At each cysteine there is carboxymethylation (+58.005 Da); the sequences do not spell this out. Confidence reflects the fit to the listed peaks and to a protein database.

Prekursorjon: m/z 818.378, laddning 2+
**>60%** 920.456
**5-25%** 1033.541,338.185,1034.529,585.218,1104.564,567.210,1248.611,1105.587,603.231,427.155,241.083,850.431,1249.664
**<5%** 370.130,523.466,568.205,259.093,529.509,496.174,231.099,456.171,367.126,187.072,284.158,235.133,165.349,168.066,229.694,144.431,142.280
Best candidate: EEEGSAIPIQEDYR
Reliability: 0.90
Alternatives: none close
Monoisotopic mass: 1634.7424 Da
Protein: CD27 antigen (Cd27, P41272)
Protein's organism: Mus musculus
Stretches of unproven order: E3-A6, P8-D12, Y13-R14
Peak annotations: 338.185 (y2), 920.456 (y7), 1033.541 (y8), 259.093 (b2), 603.231 (b6), 241.083 (b2-H2O), 370.130 (b3-H2O), 585.218 (b6-H2O), 231.099 (a2), 187.072 (int(EG))

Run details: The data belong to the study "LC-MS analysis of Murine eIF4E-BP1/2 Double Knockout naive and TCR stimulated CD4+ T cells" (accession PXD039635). Sampled organism(s): Mus musculus. Sorted naive CD4+ T cells lysed in RIPA, run into a stacking gel band, reduced, alkylated, trypsin digested; nanoLC (C18, 3 h gradient) on Orbitrap Fusion, HCD. Sample details: material: CD4+ T cells. Proteins were subjected to digestion with trypsin. The mass spectrometer was Orbitrap Fusion.